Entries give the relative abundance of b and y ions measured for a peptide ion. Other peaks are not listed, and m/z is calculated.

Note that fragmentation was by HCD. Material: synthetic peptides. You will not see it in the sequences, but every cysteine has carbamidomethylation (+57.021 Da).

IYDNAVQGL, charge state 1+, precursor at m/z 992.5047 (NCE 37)
132.102: 28 <y1+>
189.123: 9 <y2+>
277.155: 53 <b2+>
317.182: 16 <y3+>
392.182: 57 <b3+>
506.225: 22 <b4+>
577.262: 100 <b5+>
676.330: 5 <b6+>

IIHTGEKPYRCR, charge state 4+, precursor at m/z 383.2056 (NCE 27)
175.119: 1 <y1+>
227.175: 2 <b2+>
327.661: 1 <y4++>
335.150: 1 <y2+>
355.847: 1 <y8+++>
364.234: 1 <b3+>
376.187: 15 <y5++>
389.529: 3 <y9+++>
435.216: 100 <y10+++>
440.235: 15 <y6++>
452.568: 1 <b11+++>
465.282: 1 <b4+>
472.910: 31 <y11+++>
504.756: 2 <y7++>
522.303: 1 <b5+>
533.267: 24 <y8++>
583.790: 90 <y9++>
651.346: 1 <b6+>
652.320: 6 <y10++>
654.314: 1 <y4+>
751.367: 1 <y5+>

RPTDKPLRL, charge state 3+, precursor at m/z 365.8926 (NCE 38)
249.674: 16 <y4++>
254.161: 25 <b2+>
288.203: 43 <y2+>
355.209: 12 <b3+>
401.287: 54 <y3+>
470.236: 49 <b4+>
498.340: 100 <y4+>
598.331: 5 <b5+>
626.435: 7 <y5+>
842.509: 1 <y7+>

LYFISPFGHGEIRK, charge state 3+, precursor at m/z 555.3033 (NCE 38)
147.113: 47 <y1+>
277.155: 55 <b2+>
370.214: 11 <y6++>
398.725: 18 <y7++>
416.298: 23 <y3+>
472.259: 18 <y8++>
520.785: 100 <y9++>
564.301: 88 <y10++>
602.362: 45 <y5+>
620.844: 14 <y11++>
681.348: 9 <b12++>
739.421: 31 <y6+>
796.442: 49 <y7+>
943.511: 27 <y8+>
1040.564: 45 <y9+>
1127.596: 41 <y10+>

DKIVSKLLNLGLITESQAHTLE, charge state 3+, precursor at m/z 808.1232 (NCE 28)
148.060: 10 <y1+>
244.129: 32 <b2+>
261.145: 5 <y2+>
357.213: 29 <b3+>
362.192: 2 <y3+>
456.282: 32 <b4+>
499.251: 21 <y4+>
506.314: 5 <b9++>
508.238: 8 <y9++>
543.314: 8 <b5+>
562.856: 8 <b10++>
564.780: 12 <y10++>
570.288: 13 <y5+>
591.366: 28 <b11++>
621.322: 4 <y11++>
647.908: 53 <b12++>
671.409: 6 <b6+>
698.347: 6 <y6+>
704.450: 29 <b13++>
706.375: 4 <y13++>
754.974: 16 <b14++>
784.493: 8 <b7+>
785.379: 39 <y7+>
819.495: 9 <b15++>
863.011: 4 <b16++>
897.577: 9 <b8+>
914.421: 29 <y8+>
940.528: 2 <y17++>
962.559: 3 <b18++>
984.044: 12 <y18++>
1011.620: 8 <b9+>
1015.469: 100 <y9+>
1031.089: 4 <b19++>
1033.578: 21 <y19++>
1081.613: 8 <b20++>
1090.120: 20 <y20++>
1124.704: 7 <b10+>
1128.553: 36 <y10+>
1138.155: 5 <b21++>
1181.725: 9 <b11+>
1241.637: 6 <y11+>
1294.809: 12 <b12+>
1298.659: 12 <y12+>
1407.893: 4 <b13+>

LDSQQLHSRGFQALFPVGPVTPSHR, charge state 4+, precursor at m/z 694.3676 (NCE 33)
175.119: 20 <y1+>
229.118: 8 <b2+>
248.635: 9 <y4++>
397.219: 17 <y7++>
399.210: 8 <y3+>
425.730: 18 <y8++>
490.248: 8 <b13+++>
496.263: 86 <y4+>
523.791: 14 <y10++>
572.267: 6 <b5+>
597.310: 66 <y5+>
685.352: 14 <b6+>
696.379: 23 <y6+>
697.373: 7 <y19+++>
699.350: 35 <b12++>
734.868: 100 <b13++>
791.410: 96 <b14++>
793.432: 42 <y7+>
822.410: 8 <b7+>
850.453: 78 <y8+>
864.944: 95 <b15++>
913.471: 8 <b16++>
949.521: 11 <y9+>
963.005: 7 <b17++>
991.516: 19 <b18++>
1046.574: 10 <y10+>
1089.576: 6 <b20++>

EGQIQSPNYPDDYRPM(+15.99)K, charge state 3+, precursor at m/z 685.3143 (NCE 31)
147.113: 18 <y1+>
315.130: 63 <b3+>
428.214: 10 <b4+>
519.240: 37 <y8++>
600.771: 14 <y9++>
643.305: 9 <b6+>
657.793: 8 <y10++>
706.319: 76 <y11++>
710.365: 30 <y5+>
749.835: 51 <y12++>
813.865: 13 <y13++>
825.392: 13 <y6+>
854.400: 16 <b8+>
870.406: 15 <y14++>
940.419: 14 <y7+>
1037.472: 100 <y8+>
1200.535: 16 <y9+>

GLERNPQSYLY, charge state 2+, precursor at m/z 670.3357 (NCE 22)
182.081: 31 <y1+>
295.165: 47 <y2+>
441.725: 14 <b8++>
458.229: 8 <y3+>
523.257: 74 <b9++>
545.261: 5 <y4+>
570.299: 15 <b5+>
579.799: 89 <b10++>
770.372: 8 <y6+>
795.411: 24 <b7+>
882.443: 31 <b8+>
1045.506: 100 <b9+>
1158.590: 19 <b10+>